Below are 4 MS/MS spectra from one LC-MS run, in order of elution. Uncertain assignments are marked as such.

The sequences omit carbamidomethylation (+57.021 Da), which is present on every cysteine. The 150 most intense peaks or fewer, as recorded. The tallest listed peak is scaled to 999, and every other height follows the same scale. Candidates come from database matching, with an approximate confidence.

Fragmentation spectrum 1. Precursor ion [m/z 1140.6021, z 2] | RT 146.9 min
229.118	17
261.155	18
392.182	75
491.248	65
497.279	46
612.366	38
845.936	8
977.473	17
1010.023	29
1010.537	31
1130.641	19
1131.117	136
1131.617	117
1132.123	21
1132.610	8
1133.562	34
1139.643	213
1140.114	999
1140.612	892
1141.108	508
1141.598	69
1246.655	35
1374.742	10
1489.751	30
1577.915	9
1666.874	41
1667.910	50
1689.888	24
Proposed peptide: VEYVVSLDKLGVHDVEHVGGK with an M+1 precursor (99%)
Elemental formula: C102H163N27O32
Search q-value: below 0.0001
Protein's organism: Pseudomonas putida
Order not fixed by the main ion series: V1-E2, S6-L7, G11-V12, H13-E16, H17-V18, G19-K21
Marked peaks: b2 (229.118); y3 (261.155); b3 (392.182); b4 (491.248); y5 (497.279); y9 (977.473); b18(2+) (1010.023); y11 (1133.562); y12 (1246.655); y13 (1374.742); y14 (1489.751); y16 (1689.888)

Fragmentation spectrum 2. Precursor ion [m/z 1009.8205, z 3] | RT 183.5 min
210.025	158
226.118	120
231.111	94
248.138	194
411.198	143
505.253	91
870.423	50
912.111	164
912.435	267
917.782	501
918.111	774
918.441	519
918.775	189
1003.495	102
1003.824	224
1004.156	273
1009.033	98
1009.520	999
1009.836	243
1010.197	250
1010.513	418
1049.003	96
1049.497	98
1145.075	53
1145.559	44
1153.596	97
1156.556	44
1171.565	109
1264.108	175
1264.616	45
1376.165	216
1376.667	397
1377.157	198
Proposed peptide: QFPQGQMLNTLQAN(+0.98)GELNATHIDQMAR (45%); alternatively QFPQGQMLN(+0.98)TLQANGELNATHIDQMAR (5%)
Marked peaks for the leading candidate: int. PQ (226.118); a2 (248.138); int. PQGQ (411.198); y4 (505.253); y7 (870.423); b8-H2O (912.435); y25(3+) (918.111); y25(3+) iso1 (918.441); y25(3+) iso2 (918.775); p-H2O(3+) (1003.824); p-H2O(3+) iso1 (1004.156); b10 (1145.559); y10 (1156.556); y21(2+) (1171.565); y23(2+) (1264.108); y23(2+) iso1 (1264.616)

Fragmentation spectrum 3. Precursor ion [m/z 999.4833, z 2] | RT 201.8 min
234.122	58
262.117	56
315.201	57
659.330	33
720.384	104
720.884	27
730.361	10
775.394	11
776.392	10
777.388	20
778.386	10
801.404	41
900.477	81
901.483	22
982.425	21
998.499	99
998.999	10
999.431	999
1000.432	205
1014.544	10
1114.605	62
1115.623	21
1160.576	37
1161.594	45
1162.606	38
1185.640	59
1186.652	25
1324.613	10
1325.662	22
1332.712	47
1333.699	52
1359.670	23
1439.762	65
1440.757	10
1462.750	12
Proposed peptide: NFSDAEFATIVAATQDPAK with an M+2 precursor (98%)
Elemental formula: C88H134N22O31
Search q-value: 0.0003
Protein's organism: Pseudomonas putida
Order not fixed by the main ion series: N1-F2, S3-E6, T9-I10, T14-D16, P17-K19
Marked peaks: a2 (234.122); b2 (262.117); y3 (315.201); y6 (659.330); y7 (730.361); y8 (801.404); y9 (900.477); y9 iso1 (901.483); y11 (1114.605); y12 (1185.640); y12 iso1 (1186.652); y13 (1332.712)

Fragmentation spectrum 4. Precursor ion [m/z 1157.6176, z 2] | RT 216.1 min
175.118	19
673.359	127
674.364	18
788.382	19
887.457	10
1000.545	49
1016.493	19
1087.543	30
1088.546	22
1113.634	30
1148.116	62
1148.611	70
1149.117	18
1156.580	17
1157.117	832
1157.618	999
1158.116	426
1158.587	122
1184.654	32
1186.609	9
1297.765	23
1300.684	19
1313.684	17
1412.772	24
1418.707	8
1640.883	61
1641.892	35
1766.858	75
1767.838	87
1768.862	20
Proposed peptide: KVGTTGEEVDLALLVDGLQAER with an M+1 precursor (65%); alternatively KVGTTGEDIDLALLVDGLQAER with an M+1 precursor (25%)
Marked peaks for the leading candidate: y1 (175.118); b7 (673.359); b7 iso1 (674.364); y7 (788.382); y8 (887.457); y9 (1000.545); b10 (1016.493); y10 (1113.634); p-H2O(2+) (1148.116); p-H2O(2+) iso1 (1148.611); p-H2O(2+) iso2 (1149.117); p(2+) (1157.117); p(2+) iso1 (1157.618); p(2+) iso2 (1158.116); y11 (1184.654); y12 (1297.765); b13 (1313.684); y13 (1412.772); b16 (1640.883); b16 iso1 (1641.892)

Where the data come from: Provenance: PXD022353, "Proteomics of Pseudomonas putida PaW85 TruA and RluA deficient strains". Sample species: Pseudomonas putida KT2440. The sample: strain: PaW85 (KT2440 isogenic); material: whole cells; genotype: truA deletion; medium: M9 glucose + casamino acids; time: mid-log phase. The protein sample was treated with trypsin for digestion. Instrument: LTQ Orbitrap XL.